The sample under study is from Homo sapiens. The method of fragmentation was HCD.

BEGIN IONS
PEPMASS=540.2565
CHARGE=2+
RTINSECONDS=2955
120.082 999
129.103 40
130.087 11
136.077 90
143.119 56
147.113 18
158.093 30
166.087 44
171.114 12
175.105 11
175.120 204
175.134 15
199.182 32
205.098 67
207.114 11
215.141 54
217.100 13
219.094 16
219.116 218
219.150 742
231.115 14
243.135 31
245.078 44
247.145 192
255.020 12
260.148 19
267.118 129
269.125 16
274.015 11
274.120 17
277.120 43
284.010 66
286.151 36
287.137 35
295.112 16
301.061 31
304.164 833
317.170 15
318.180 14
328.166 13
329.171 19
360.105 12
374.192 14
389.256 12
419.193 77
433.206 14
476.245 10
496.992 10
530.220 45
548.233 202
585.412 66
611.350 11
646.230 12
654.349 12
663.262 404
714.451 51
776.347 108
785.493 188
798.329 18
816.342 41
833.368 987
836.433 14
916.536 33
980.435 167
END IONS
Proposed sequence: VFGIDEDER (confidence 99%)
Modifications: none | Chemical formula: C46H70N12O18 | Calculated mass: 1078.4931 Da | Share of listed intensity explained: 78% | Bond coverage: 8 of 8 | Species: Homo sapiens | Neutral mass: 1078.498 Da | Stretches of unproven order: none
Ion assignments:
120.082: imm. F
833.368: y7
304.164: b3
219.150: a2
663.262: y5
175.120: y1
548.233: y4
247.145: b2
980.435: y8
776.347: b7
419.193: y3
205.098: internal FG
143.119: internal GI-CO
530.220: y4-H2O
245.078: internal DE
816.342: y7-NH3
286.151: y2-H2O
287.137: y2-NH3
158.093: y1-NH3
318.180: internal FGI
171.114: internal GI
360.105: internal DED
646.230: y5-NH3